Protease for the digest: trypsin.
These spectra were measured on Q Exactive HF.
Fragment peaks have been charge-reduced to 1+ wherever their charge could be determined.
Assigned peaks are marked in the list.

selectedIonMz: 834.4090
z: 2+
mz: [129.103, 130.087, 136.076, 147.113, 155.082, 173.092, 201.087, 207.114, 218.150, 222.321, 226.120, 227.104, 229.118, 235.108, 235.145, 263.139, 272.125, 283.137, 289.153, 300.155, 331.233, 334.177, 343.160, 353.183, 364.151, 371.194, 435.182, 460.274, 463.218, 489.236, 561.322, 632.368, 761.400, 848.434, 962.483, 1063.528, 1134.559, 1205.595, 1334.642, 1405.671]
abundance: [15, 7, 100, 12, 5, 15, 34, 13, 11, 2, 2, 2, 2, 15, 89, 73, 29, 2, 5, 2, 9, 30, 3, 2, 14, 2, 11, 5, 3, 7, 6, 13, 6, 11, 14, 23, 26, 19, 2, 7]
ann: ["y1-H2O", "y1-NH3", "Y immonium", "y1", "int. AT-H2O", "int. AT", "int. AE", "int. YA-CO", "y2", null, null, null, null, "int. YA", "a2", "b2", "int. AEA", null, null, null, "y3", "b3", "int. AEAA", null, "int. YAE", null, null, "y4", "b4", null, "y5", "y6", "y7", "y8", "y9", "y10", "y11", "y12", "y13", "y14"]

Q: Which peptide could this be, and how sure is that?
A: {"VYAEAATNSEATELAK": "99%"}